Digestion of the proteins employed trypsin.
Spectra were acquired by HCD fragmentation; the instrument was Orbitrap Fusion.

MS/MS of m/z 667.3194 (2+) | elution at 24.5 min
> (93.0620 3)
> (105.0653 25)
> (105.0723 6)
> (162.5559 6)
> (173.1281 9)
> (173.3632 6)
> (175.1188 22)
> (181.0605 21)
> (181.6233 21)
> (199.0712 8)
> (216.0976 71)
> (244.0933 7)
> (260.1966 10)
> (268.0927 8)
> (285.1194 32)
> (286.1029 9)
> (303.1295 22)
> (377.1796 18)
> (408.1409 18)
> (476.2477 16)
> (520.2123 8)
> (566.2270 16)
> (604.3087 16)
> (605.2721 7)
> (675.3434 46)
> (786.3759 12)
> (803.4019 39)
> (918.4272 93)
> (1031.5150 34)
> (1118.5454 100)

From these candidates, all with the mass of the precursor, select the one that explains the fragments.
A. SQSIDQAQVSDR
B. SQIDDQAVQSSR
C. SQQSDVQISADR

The peptide is SQSIDQAQVSDR (A).

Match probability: 99%
Assigned peaks: 175.1188: y1, 199.0712: b2-NH3, 216.0976: b2, 244.0933: internal DQ, 285.1194: b3-H2O, 286.1029: b3-NH3, 303.1295: b3, 377.1796: y3, 476.2477: y4, 604.3087: y5, 675.3434: y6, 786.3759: y7-NH3, 803.4019: y7, 918.4272: y8, 1031.5150: y9, 1118.5454: y10